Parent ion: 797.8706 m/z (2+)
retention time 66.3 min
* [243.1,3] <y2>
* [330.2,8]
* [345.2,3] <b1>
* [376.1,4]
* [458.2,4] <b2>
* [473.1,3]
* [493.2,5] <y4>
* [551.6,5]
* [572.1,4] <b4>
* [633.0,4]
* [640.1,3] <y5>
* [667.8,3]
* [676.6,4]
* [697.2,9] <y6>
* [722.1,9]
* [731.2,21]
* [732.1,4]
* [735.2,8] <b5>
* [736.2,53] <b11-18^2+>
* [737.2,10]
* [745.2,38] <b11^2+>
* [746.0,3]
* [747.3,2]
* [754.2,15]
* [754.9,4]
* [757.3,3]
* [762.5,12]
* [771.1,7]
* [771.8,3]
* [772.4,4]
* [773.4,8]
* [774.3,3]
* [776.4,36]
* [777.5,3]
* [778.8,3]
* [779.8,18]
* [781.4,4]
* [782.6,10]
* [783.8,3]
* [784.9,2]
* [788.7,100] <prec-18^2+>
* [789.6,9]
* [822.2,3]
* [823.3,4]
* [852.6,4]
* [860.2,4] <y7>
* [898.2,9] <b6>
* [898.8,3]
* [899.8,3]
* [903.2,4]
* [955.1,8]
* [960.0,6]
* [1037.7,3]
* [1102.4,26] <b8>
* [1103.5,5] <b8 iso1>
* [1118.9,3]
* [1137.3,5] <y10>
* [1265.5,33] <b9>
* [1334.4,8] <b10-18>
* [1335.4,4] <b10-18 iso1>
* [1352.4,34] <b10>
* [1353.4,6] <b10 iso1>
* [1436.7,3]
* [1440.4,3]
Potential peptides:
  (tmt)-DIGGYYGFYSHS [99%]
Modifications: a TMT 6/10/11-plex tag on the N-terminus
Theoretical neutral mass: 1593.7303 Da
Mass error: -2.3 ppm
Explained intensity: 57%
Bond coverage: 10 of 11
Source protein: T-box brain protein 1 (Tbr1, Q64336)
Residues: 670-681
Taxon: Mus musculus
Measured neutral mass: 1593.727 Da

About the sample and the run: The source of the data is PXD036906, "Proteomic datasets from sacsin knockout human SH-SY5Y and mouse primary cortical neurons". Sample organism: Mus musculus. The protease used was trypsin. The method of fragmentation was CID. Fragment m/z values are accurate only to about 0.5.